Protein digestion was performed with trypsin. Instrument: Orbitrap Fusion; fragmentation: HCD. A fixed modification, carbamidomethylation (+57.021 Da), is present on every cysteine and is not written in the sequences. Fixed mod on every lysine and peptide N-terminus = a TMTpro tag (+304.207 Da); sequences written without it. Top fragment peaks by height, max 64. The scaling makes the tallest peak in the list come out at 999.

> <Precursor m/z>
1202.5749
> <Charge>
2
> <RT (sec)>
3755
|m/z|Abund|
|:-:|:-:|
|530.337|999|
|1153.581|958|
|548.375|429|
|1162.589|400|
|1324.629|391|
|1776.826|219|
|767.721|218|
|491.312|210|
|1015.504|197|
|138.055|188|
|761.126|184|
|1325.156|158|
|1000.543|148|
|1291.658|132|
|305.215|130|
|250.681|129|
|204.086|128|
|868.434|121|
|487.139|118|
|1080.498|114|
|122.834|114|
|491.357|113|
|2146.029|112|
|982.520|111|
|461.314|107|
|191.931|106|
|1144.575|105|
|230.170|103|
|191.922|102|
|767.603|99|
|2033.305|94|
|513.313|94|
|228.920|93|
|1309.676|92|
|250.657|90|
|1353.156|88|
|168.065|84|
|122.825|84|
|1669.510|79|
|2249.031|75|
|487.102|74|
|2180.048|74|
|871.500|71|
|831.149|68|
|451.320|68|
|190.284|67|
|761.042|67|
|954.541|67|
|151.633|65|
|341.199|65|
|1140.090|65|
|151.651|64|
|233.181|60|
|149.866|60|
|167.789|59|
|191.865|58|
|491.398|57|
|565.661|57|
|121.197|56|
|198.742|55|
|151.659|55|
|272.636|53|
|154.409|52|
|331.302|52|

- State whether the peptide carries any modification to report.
  Yes, the peptide bears phosphorylation on S2.

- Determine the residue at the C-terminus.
  K, lysine.

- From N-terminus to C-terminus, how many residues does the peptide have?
  Its length is 14 residues.

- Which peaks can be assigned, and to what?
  {"451.320": "y1", "548.375": "y2", "868.434": "y4", "1015.504": "y5", "1324.629": "y8", "1776.826": "y12", "461.314": "b1", "1080.498": "b6", "530.337": "b2-H3PO4", "982.520": "b6-H3PO4", "1291.658": "b9-H3PO4", "1153.581": "precursor-H3PO4^2", "305.215": "cleaved tag"}

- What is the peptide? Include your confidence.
  RS[+79.9663]PPEEPPDFCCPK
ID confidence: 0.99

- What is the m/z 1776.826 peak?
  The peak at m/z 1776.826 belongs to y12, i.e. the last 12 residues (PPEEPPDFCCPK), charge 1+.